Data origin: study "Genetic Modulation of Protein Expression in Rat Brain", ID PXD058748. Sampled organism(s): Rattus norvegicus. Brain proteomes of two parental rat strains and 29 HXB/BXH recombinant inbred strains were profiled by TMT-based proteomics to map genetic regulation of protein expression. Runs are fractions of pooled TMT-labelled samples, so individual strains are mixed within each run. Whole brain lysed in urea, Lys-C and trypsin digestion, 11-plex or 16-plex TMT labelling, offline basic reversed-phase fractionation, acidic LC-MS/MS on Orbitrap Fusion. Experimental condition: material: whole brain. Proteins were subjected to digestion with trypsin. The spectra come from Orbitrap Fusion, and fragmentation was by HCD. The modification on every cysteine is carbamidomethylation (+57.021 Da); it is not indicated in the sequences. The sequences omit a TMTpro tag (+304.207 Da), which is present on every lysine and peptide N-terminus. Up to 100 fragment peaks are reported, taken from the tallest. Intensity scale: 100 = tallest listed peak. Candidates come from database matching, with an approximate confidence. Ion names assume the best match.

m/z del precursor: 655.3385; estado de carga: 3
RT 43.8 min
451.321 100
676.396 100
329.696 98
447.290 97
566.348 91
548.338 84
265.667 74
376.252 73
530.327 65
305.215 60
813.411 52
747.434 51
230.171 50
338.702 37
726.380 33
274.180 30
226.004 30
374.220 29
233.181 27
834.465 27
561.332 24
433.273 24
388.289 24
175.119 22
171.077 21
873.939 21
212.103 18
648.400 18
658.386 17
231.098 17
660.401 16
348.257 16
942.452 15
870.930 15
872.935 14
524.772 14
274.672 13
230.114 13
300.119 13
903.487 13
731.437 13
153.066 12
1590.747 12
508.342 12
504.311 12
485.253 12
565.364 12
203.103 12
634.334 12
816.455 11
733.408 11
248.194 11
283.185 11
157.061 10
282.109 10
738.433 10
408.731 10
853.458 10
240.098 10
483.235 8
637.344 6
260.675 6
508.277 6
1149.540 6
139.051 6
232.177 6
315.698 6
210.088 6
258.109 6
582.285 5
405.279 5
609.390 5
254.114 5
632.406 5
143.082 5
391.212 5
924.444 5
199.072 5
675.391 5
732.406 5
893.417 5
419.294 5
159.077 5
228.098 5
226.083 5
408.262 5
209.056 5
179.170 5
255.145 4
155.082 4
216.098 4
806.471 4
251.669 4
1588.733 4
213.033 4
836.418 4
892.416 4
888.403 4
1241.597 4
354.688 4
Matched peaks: 159.077 internal AS | 203.103 internal TE-CO | 212.103 internal TQ-H2O | 230.114 internal TQ | 231.098 internal TE | 274.672 y2-H2O^2 | 305.215 whole tag | 348.257 a1 | 354.688 y3-H2O^2 | 376.252 b1 | 419.294 a2 | 447.290 b2 | 451.321 y1 | 530.327 b3-H2O | 548.338 b3 | 566.348 y2 | 648.400 a4 | 658.386 b4-H2O | 676.396 b4 | 726.380 y3 | 747.434 b5 | 806.471 a6 | 813.411 y4 | 816.455 b6-H2O | 834.465 b6 | 903.487 b7-H2O | 924.444 y5-H2O | 942.452 y5
Peptide matches:
1. AATQASSTESCDK | high
Chemical formula: C67[13C]14H136N18[15N]4O31S; Mass error: +6.3 ppm; Matched intensity: 52%; Bonds covered: 11 of 12; Source protein: Solute carrier family 25 member 3 (Tmpo, A0A8I6AFR4); Protein positions: 549-561; Species: Rattus norvegicus; Order not fixed by the main ion series: S7-T8